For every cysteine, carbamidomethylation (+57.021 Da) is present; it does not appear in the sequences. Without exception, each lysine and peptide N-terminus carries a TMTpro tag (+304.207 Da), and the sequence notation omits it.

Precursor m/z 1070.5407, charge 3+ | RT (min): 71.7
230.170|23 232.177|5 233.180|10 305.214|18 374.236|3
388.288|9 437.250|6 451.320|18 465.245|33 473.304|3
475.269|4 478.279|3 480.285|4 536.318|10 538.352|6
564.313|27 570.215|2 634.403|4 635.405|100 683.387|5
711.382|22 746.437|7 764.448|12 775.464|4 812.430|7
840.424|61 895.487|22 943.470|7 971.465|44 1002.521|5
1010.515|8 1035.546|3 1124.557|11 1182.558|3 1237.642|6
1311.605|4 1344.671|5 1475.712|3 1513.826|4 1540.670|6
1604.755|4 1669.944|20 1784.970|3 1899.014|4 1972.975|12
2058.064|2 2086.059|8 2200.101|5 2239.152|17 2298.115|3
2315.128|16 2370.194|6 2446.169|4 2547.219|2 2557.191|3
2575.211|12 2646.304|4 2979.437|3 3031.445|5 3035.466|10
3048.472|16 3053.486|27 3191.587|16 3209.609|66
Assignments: 451.320 is y1 +K, 538.352 is y2 +S, 635.405 is y3 +P, 764.448 is y4 +E, 895.487 is y5 +M, 1010.515 is y6 +D, 1124.557 is y7 +N, 1237.642 is y8 +L, 1669.944 is y9 +K, 1784.970 is y10 +D, 1899.014 is y11 +N, 2239.152 is y14 +PNE, 2370.194 is y15 +M, 2646.304 is y17 +FE, 465.245 is b1 +C, 564.313 is b2 +V, 711.382 is b3 +F, 840.424 is b4 +E, 971.465 is b5 +M, 1182.558 is b7 +PN, 1311.605 is b8 +E, 1540.670 is b10 +ND, 1972.975 is b11 +K, 2086.059 is b12 +L, 2200.101 is b13 +N, 2315.128 is b14 +D, 2446.169 is b15 +M, 2575.211 is b16 +E, 746.437 is y4-H2O, 2298.115 is b14-NH3, 2557.191 is b16-H2O, 437.250 is a1, 536.318 is a2, 683.387 is a3, 812.430 is a4, 943.470 is a5, 2058.064 is a12, 2547.219 is a16, 3209.609 is parent, 570.215 is internal-PNEND, 775.464 is internal-NDKL, 1002.521 is internal-PNENDK, 305.214 is intact tag
Interpretation: CVFEMPNENDKLNDMEPSK
P(correct): 99%
Chemical formula: C119[13C]21H224N28[15N]6O44S3
Error: -0.7 ppm
Explained intensity: 80%
Backbone bonds with an ion: 17 of 18
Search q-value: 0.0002
Precursor neutral mass: 3208.600 Da
Stretches of unproven order: P6-N7

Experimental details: The sample originates from Rattus norvegicus. Conditions of this sample: material: hippocampus; time: young adult (8 weeks old at start); tmt mix: ethanol gavage and water gavage rats; fraction: 23. Protease for the digest: trypsin. Mass spectrometer: Q Exactive HF.